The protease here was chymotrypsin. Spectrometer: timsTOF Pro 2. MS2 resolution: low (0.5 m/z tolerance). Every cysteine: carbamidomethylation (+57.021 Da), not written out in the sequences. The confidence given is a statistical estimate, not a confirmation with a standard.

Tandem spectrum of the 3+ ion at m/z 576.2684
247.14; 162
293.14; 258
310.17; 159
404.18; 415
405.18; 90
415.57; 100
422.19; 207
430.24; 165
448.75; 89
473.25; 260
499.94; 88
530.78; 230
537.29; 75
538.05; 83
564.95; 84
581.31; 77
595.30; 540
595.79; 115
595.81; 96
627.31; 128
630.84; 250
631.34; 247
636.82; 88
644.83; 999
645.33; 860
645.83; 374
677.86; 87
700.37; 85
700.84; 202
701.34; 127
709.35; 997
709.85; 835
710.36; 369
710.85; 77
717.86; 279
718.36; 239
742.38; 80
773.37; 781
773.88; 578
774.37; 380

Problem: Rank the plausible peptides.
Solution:
- KQAKEEAQM(ox)EVEQY 0.99

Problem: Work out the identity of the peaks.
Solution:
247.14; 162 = unassigned
293.14; 258 = b5(2+) or y2-17
310.17; 159 = y2
404.18; 415 = unassigned
405.18; 90 = unassigned
415.57; 100 = unassigned
422.19; 207 = y3-17
430.24; 165 = unassigned
448.75; 89 = unassigned
473.25; 260 = unassigned
499.94; 88 = unassigned
530.78; 230 = b9(2+)
537.29; 75 = unassigned
538.05; 83 = y4
564.95; 84 = unassigned
581.31; 77 = unassigned
595.30; 540 = b10(2+)
595.79; 115 = unassigned
595.81; 96 = unassigned
627.31; 128 = unassigned
630.84; 250 = unassigned
631.34; 247 = unassigned
636.82; 88 = unassigned
644.83; 999 = b11(2+)
645.33; 860 = unassigned
645.83; 374 = unassigned
677.86; 87 = unassigned
700.37; 85 = y11(2+) or b12-18(2+)
700.84; 202 = unassigned
701.34; 127 = unassigned
709.35; 997 = b12(2+)
709.85; 835 = unassigned
710.36; 369 = unassigned
710.85; 77 = unassigned
717.86; 279 = unassigned
718.36; 239 = unassigned
742.38; 80 = unassigned
773.37; 781 = b13(2+)
773.88; 578 = unassigned
774.37; 380 = unassigned

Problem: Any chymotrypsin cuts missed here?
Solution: Missed sites: 0.